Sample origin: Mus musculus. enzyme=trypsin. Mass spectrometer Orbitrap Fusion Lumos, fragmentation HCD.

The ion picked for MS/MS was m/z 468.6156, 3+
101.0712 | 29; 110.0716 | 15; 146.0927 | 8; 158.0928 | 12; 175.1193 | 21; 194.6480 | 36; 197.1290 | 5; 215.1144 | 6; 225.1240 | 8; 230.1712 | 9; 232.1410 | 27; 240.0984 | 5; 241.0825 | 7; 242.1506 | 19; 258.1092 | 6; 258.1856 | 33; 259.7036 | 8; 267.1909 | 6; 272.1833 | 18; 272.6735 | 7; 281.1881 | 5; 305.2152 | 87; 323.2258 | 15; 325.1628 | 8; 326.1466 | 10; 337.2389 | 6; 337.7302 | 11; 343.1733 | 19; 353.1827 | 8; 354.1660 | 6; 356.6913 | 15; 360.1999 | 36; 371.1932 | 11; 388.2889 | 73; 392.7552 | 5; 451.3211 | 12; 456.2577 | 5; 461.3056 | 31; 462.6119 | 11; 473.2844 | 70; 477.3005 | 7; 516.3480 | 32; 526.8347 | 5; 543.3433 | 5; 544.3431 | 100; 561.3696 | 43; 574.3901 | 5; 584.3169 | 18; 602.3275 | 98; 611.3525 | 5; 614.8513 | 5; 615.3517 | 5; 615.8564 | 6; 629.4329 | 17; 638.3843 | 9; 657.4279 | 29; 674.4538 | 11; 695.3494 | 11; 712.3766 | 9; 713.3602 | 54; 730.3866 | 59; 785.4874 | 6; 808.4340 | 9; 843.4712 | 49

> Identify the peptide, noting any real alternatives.
* QK[TMTpro]LQELQGR - 99%

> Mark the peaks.
101.0712 is a1+; 158.0928 is y1-NH3+; 175.1193 is y1+; 215.1144 is y2-NH3+; 232.1410 is y2+; 240.0984 is int. QE-H2O; 242.1506 is int. LQ; 258.1092 is int. QE; 272.1833 is b2-H2O++; 272.6735 is b2-NH3++; 281.1881 is b2++; 305.2152 is intact tag; 337.7302 is b3++; 343.1733 is y3-NH3+; 353.1827 is int. LQE-H2O; 356.6913 is y6-H2O++; 360.1999 is y3+; 371.1932 is int. LQE; 392.7552 is b4-H2O++; 456.2577 is y4-NH3+; 462.6119 is prec-H2O+++; 473.2844 is y4+; 544.3431 is b2-NH3+; 561.3696 is b2+; 584.3169 is y5-H2O+; 602.3275 is y5+; 638.3843 is y8++; 657.4279 is b3-NH3+; 674.4538 is b3+; 712.3766 is y6-H2O+; 713.3602 is y6-NH3+; 730.3866 is y6+; 785.4874 is b4-NH3+; 843.4712 is y7+

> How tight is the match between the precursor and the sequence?
The error is +2.3 ppm, given a calculated m/z of 468.6145.

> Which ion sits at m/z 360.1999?
m/z 360.1999 is y3+: the last 3 residues (QGR), charge 1+.

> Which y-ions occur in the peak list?
y1, y2, y3, y4, y5, y6, y7 and y8.